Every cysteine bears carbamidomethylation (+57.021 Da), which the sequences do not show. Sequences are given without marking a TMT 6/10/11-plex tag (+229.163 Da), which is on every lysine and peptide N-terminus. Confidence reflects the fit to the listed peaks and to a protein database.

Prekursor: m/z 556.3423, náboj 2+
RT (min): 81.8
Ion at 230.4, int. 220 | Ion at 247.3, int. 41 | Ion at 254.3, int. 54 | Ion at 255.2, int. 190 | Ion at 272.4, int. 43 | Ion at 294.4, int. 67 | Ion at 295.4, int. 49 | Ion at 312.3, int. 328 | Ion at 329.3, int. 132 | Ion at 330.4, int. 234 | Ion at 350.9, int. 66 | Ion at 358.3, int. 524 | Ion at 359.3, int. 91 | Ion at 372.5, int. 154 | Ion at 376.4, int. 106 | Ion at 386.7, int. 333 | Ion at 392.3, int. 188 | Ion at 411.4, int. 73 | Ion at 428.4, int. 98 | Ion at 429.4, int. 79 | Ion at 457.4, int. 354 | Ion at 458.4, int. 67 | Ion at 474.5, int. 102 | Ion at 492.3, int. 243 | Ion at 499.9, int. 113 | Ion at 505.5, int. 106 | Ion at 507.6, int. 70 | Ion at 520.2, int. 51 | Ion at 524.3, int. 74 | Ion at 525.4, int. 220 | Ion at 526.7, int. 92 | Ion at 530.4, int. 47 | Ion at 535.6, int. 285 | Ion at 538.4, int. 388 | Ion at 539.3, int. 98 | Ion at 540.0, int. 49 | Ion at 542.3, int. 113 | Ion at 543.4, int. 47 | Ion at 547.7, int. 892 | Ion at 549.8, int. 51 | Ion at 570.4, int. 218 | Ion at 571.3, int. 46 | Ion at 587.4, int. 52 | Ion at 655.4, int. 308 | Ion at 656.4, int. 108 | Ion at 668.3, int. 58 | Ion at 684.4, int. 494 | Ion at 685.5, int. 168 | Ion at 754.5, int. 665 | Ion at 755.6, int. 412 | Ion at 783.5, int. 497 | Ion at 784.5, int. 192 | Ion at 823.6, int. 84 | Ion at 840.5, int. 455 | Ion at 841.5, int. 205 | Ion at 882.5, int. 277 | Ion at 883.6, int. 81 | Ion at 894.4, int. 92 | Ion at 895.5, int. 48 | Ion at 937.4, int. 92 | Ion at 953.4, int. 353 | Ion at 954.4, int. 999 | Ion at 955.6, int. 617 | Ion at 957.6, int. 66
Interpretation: QVLNVGPR
Match confidence: near certain
Formula: C46[13C]4H87N14[15N]O13; Monoisotopic mass: 1110.6712 Da; Explained intensity: 49%; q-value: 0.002; Residues the ladder does not order: P7-R8
Annotated peaks:
y3	329.3
y4	428.4
y5	542.3
y6	655.4
y7	754.5
b1	358.3
b2	457.4
b3	570.4
b4	684.4
b5	783.5
b6	840.5
y2-NH3	255.2
y5-H2O	524.3
b6-NH3	823.6
parent-H2O^2	547.7
b1 iso1	359.3
b2 iso1	458.4
y5 iso1	543.4
b3 iso1	571.3
y6 iso1	656.4
b4 iso1	685.5
y7 iso1	755.6
b5 iso1	784.5
b6 iso1	841.5

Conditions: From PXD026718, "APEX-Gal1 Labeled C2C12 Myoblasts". Taxon: Mus musculus. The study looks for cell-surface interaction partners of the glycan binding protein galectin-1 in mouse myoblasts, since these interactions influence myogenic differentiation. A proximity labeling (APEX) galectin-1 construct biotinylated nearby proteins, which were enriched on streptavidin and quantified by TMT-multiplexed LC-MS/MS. Proteins were cut into peptides with trypsin. Instrument = Orbitrap Fusion; fragmentation = CID. Fragment masses are of low resolution, good to about 0.5 m/z.